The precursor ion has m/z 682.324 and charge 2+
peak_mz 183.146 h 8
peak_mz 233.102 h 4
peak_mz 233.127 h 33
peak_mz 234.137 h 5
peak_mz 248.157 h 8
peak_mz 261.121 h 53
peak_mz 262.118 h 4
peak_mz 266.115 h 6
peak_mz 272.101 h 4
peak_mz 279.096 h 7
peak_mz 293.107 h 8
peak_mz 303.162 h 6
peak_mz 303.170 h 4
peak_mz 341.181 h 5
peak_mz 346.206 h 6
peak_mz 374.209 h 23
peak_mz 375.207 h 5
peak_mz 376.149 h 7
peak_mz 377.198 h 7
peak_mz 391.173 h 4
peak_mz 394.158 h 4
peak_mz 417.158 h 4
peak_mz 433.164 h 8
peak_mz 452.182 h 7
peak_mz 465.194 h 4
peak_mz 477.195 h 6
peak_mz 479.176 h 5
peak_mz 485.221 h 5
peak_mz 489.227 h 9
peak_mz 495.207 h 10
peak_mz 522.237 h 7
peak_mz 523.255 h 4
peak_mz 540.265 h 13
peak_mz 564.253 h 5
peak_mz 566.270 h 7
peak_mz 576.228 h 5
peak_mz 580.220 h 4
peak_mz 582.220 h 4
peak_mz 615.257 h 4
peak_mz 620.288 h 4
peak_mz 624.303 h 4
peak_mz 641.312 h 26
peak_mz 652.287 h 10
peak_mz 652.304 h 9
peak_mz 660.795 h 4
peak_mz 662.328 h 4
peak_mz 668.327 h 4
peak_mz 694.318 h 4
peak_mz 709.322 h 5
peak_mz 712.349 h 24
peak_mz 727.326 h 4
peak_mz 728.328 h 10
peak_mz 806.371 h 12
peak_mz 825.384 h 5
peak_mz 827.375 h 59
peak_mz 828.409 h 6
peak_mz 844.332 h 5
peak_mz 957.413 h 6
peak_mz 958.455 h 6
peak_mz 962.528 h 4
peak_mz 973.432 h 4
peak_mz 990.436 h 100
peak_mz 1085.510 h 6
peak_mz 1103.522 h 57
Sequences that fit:
* [Delta:H(2)C(2)]-YALYDATYETK	fair
Peak identities:
| m/z | ion |
|---|---|
| 233.13 | a2 |
| 248.16 | y2 |
| 261.12 | b2 |
| 279.10 | internal-YD |
| 346.21 | a3 |
| 374.21 | b3 |
| 376.15 | internal-TYE-H2O |
| 377.20 | y3 |
| 394.16 | internal-TYE |
| 465.19 | internal-ATYE |
| 495.21 | internal-TYET |
| 540.27 | y4 |
| 624.30 | a5 |
| 641.31 | y5 |
| 652.30 | b5 |
| 712.35 | y6 |
| 806.37 | b7-H2O |
| 827.38 | y7 |
| 990.44 | y8 |
| 1085.51 | y9-H2O |
| 1103.52 | y9 |

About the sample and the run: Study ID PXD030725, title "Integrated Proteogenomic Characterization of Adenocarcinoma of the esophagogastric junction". Sample: Homo sapiens. Recorded for this sample: material: esophagogastric junction tissue. The digesting enzyme was trypsin. Tandem mass spectra were obtained on autoflex.